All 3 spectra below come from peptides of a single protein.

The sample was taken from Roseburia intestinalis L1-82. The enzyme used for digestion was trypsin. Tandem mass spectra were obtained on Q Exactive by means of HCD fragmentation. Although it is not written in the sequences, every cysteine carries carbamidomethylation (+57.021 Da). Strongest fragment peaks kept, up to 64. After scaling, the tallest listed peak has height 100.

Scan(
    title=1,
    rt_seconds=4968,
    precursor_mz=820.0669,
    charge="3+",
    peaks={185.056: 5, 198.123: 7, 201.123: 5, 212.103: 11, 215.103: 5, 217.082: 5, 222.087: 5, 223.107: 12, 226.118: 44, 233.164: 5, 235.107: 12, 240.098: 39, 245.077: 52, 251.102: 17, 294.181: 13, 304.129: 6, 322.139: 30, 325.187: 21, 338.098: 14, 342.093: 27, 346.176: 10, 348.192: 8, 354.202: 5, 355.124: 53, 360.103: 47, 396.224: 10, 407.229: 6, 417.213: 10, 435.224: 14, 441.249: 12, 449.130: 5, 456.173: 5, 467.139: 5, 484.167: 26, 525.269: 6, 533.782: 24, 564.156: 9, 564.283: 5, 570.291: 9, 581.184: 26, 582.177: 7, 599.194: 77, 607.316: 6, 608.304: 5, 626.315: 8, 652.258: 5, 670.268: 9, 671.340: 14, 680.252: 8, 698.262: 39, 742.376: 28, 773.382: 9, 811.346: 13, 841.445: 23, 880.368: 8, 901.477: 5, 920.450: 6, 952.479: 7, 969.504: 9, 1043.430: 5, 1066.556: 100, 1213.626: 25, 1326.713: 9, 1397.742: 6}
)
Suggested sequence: [-17.0265]-QQDEDVLSYALFPQVATEFFK (confidence 99%)
Identified fragments: 198.123 internal PQ-CO, 201.123 internal LS, 212.103 a2, 215.103 internal DV, 217.082 internal DE-CO, 222.087 b2-H2O, 223.107 internal SY-CO, 226.118 internal PQ, 235.107 internal YA, 240.098 b2, 245.077 internal DE, 251.102 internal SY, 294.181 y2, 304.129 internal SYA-H2O, 322.139 internal SYA, 325.187 internal PQV, 338.098 b3-NH3, 342.093 internal DED-H2O, 348.192 internal YAL, 355.124 b3, 360.103 internal DED, 396.224 internal PQVA, 435.224 internal LSYA, 441.249 y3, 456.173 a4, 467.139 b4-NH3, 484.167 b4, 525.269 y9-NH3²⁺, 533.782 y9²⁺, 570.291 y4, 581.184 b5-H2O, 599.194 b5, 607.316 y10²⁺, 626.315 internal PQVATE, 670.268 a6, 671.340 y5, 680.252 b6-H2O, 698.262 b6, 742.376 y6, 811.346 b7, 841.445 y7, 880.368 b8-H2O, 952.479 y8-NH3, 969.504 y8, 1043.430 b9-H2O, 1066.556 y9, 1213.626 y10, 1326.713 y11, 1397.742 y12

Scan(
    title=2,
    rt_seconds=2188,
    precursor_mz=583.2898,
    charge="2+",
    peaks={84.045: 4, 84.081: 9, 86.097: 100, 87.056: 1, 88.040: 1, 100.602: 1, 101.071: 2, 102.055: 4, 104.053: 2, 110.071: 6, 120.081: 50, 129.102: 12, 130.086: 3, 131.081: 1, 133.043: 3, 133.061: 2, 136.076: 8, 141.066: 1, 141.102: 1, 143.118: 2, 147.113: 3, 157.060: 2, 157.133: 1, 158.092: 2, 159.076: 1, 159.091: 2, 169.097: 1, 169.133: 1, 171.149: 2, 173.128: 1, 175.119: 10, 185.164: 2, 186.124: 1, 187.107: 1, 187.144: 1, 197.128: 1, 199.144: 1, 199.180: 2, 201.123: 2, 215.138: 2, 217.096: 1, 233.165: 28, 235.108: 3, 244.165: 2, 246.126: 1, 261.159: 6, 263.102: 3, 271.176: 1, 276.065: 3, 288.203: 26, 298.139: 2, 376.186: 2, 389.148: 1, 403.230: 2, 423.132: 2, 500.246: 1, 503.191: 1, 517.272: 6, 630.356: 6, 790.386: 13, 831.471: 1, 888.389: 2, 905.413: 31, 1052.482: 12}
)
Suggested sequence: IFDCLNDLR (confidence 99%)
Identified fragments: 86.097 L/I immonium, 87.056 N immonium, 88.040 D immonium, 120.081 F immonium, 133.043 C(cam) immonium, 158.092 y1-NH3, 175.119 y1, 233.165 a2, 235.108 internal FD-CO, 261.159 b2, 263.102 internal FD, 271.176 y2-NH3, 276.065 internal DC, 288.203 y2, 376.186 b3, 389.148 internal DCL, 403.230 y3, 423.132 internal FDC, 500.246 y4-NH3, 503.191 internal DCLN, 517.272 y4, 630.356 y5, 790.386 y6, 888.389 y7-NH3, 905.413 y7, 1052.482 y8

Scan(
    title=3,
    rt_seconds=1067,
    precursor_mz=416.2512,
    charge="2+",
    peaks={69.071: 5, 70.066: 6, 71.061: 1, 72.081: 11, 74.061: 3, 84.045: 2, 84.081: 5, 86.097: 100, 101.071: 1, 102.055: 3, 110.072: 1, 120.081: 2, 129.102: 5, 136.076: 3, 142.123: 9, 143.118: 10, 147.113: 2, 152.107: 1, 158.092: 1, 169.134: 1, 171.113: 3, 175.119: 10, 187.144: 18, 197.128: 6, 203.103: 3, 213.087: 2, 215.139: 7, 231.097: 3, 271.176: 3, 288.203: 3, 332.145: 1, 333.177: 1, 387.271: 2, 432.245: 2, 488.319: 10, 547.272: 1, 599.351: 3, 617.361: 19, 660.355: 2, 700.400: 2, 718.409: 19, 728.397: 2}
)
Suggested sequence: ITETVLR (confidence 99%)
Identified fragments: 72.081 V immonium, 74.061 T immonium, 84.045 E-H2O immonium, 86.097 L/I immonium, 102.055 E immonium, 158.092 y1-NH3, 175.119 y1, 187.144 a2, 197.128 b2-H2O, 203.103 internal TE-CO, 213.087 internal TE-H2O, 215.139 b2, 231.097 internal TE, 271.176 y2-NH3, 288.203 y2, 332.145 internal TET, 387.271 y3, 488.319 y4, 599.351 y5-H2O, 617.361 y5, 700.400 y6-H2O, 718.409 y6

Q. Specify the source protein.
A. Conserved carboxylase domain protein (RIL182_02104, C7GDI5).

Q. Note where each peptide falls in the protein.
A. ITETVLR (11-17), IFDCLNDLR (120-128), QQDEDVLSYALFPQVATEFFK (429-449).

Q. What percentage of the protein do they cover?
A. Coverage 8% (37/472 residues).